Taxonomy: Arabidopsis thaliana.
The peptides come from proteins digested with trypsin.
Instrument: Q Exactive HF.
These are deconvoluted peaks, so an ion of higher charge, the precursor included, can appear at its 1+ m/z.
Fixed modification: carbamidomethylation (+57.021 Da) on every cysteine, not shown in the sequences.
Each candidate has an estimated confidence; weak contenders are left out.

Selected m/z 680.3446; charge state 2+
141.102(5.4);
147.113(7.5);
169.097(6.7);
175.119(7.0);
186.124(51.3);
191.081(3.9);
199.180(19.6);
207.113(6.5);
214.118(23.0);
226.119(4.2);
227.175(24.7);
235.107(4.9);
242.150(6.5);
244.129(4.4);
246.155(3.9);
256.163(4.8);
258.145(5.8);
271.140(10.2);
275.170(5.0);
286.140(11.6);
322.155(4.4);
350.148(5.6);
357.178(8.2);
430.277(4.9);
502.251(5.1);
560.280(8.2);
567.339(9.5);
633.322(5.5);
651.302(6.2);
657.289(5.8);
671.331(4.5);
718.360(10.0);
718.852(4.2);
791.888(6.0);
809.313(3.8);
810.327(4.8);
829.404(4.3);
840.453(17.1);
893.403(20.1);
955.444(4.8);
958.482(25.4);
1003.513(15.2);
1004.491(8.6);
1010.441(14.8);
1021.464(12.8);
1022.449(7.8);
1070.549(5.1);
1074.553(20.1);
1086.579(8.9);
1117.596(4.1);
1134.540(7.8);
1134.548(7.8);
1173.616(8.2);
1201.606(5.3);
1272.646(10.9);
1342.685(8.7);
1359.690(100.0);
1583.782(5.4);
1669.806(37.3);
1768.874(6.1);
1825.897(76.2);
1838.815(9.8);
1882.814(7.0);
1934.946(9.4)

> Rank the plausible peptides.
ADVAYCIHALAR
Posterior probability: 99%

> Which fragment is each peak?
parent	1359.690
y9	1074.553
y7	840.453
y8	1003.513
b3	286.140
y5	567.339
y10	1173.616
b4	357.178
y1	175.119
a3	258.145
y8^2	502.251
y4	430.277
parent-H2O^2	671.331
y2	246.155

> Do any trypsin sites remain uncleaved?
It has none.

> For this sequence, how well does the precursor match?
The deviation from the calculated m/z of 680.3455 is -1.4 ppm.

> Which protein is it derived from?
Putative clathrin assembly protein At5g35200 (At5g35200, Q9LHS0), residues 70 to 81 (other genes whose proteins hold it: 2).

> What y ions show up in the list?
y1, y2, y4, y5, y7, y8, y9 and y10.